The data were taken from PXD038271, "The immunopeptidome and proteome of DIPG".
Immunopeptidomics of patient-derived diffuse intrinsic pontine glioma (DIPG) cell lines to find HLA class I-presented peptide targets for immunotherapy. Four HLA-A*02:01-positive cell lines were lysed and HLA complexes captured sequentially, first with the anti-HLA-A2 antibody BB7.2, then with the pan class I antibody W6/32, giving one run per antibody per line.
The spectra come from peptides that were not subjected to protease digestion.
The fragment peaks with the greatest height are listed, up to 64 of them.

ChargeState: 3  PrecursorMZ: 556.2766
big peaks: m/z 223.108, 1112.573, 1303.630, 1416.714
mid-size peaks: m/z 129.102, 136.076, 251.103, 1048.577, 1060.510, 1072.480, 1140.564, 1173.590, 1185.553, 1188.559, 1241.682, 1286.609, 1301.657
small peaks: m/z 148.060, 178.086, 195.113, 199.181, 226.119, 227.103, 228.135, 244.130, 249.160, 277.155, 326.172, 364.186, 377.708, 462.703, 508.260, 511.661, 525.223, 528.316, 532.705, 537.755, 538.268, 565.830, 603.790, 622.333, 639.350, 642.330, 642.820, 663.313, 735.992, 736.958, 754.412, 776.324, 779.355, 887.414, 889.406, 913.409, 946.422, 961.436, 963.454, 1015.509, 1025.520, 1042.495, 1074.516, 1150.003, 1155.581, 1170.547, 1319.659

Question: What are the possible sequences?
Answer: SYIYDRDPEGKVQP - 99%

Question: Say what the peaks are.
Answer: 244.130 (y2), 528.316 (y5), 754.412 (y7), 377.708 (y7²⁺), 1140.564 (y10), 1303.630 (y11), 1416.714 (y12), 251.103 (b2), 364.186 (b3), 913.409 (b7), 226.119 (y2-H2O), 227.103 (y2-NH3), 326.172 (y3-NH3), 639.350 (y6-H2O), 1286.609 (y11-NH3), 223.108 (a2), 228.135 (internal-VQ), 249.160 (internal-YI-CO), 277.155 (internal-YI), 136.076 (immonium Y)